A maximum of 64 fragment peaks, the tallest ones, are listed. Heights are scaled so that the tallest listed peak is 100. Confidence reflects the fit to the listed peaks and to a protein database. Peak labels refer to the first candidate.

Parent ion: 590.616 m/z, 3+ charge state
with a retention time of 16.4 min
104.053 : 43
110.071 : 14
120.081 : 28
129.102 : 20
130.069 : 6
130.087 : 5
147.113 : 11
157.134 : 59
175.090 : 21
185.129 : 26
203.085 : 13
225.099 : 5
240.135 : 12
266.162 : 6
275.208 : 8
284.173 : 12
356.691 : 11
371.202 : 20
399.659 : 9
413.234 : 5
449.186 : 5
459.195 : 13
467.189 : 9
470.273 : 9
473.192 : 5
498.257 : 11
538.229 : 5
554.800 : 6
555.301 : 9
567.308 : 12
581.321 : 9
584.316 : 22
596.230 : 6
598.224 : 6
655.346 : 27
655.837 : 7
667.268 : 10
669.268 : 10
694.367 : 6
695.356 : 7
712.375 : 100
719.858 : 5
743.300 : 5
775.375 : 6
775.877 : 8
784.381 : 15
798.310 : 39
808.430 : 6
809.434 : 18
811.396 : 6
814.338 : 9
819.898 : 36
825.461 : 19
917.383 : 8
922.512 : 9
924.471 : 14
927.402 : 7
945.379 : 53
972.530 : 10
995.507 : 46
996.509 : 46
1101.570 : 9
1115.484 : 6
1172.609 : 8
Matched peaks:
m/z 712.375: y7+
m/z 945.379: b8+
m/z 104.053: imm(M)
m/z 798.310: b7+
m/z 819.898: y15++
m/z 120.081: imm(F)
m/z 584.316: y5+
m/z 175.090: a2+
m/z 129.102: y1-H2O+
m/z 371.202: y3+
m/z 825.461: y8+
m/z 784.381: y14++
m/z 110.071: imm(H)
m/z 203.085: b2+
m/z 284.173: y2+
m/z 356.691: y7++
m/z 147.113: y1+
m/z 972.530: y9+
m/z 669.268: b6+
m/z 467.189: internal AEEH
m/z 399.659: b7++
m/z 470.273: y4+
m/z 1101.570: y10+
m/z 917.383: a8+
m/z 1172.609: y11+
m/z 775.877: y14-H2O++ isotope
m/z 598.224: b5+
m/z 775.375: y14-H2O++
m/z 1115.484: b10+
m/z 808.430: y8-NH3+
m/z 694.367: y7-H2O+
m/z 266.162: y2-H2O+
m/z 719.858: y13++
m/z 225.099: internal SH
m/z 130.087: y1-NH3+
m/z 473.192: b8++
m/z 413.234: y8++
Best candidate: MAEEHAEFLGANVSHK
Estimated confidence: 0.99
Mods: none | Molecular formula: C76H116N22O25S | Monoisotopic mass: 1768.8203 Da | Matched intensity: 61% | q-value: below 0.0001 | Protein match: 6,7-dimethyl-8-ribityllumazine synthase (ribH, P61730) | Residues: 22-37 | Taxon: Methanococcus maripaludis | Order taken from the database: E4-H5

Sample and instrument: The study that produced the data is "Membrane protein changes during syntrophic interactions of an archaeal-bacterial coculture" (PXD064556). Species listed for the study: Nitratidesulfovibrio vulgaris str. Hildenborough and Methanococcus maripaludis S2. The proteins had been digested by trypsin. Instrument and fragmentation method: Orbitrap Exploris 480, HCD.